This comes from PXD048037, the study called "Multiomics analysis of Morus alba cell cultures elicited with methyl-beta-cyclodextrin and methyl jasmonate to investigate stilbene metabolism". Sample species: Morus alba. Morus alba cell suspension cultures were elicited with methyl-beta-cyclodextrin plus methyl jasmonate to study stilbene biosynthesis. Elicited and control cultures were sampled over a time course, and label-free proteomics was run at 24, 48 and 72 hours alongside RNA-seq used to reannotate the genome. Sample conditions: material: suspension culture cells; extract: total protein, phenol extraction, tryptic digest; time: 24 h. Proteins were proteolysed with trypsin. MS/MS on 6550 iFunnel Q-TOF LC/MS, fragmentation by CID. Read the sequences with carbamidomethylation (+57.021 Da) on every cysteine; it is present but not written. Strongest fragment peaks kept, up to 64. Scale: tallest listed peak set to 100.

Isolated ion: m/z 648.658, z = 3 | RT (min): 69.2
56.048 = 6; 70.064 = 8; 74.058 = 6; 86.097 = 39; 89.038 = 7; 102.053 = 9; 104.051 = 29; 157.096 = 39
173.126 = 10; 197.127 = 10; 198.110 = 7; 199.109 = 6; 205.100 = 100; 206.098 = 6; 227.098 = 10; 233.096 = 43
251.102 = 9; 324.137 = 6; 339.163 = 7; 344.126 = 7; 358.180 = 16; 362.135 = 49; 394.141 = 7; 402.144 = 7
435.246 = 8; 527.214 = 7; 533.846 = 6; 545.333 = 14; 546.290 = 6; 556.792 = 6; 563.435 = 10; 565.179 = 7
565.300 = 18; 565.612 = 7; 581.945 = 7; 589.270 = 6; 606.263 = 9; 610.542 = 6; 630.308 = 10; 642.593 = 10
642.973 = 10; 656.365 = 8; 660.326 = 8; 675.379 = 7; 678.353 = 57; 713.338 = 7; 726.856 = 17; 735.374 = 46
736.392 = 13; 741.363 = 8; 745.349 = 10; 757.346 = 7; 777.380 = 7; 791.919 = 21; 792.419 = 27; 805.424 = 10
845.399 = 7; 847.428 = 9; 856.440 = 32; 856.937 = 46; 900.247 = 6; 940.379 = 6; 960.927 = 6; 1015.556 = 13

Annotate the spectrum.
y4 at 545.333 | y6 +ME at 805.424 | y8 +PI at 1015.556 | y9²⁺ +N at 565.300 | y11²⁺ +PE at 678.353 | y12²⁺ +N at 735.374 | y13²⁺ +I at 791.919 | y14²⁺ +E at 856.440 | b2 +TM at 233.096 | b3 +E at 362.135 | b5 +IN at 589.270 | y5-H2O at 656.365 | y9-NH3²⁺ at 556.792 | y12-NH3²⁺ at 726.856 | y14-H2O²⁺ at 847.428 | b3-H2O at 344.126 | a2 at 205.100 | precursor-NH3³⁺ at 642.973 | imm. P at 70.064 | imm. L/I at 86.097 | imm. M at 104.051 | y13²⁺+i at 792.419 | y14²⁺+i at 856.937

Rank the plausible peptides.
TMEINPENPIMEELRK (prob. 99%)

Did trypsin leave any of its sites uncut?
Uncut after R15; total 1.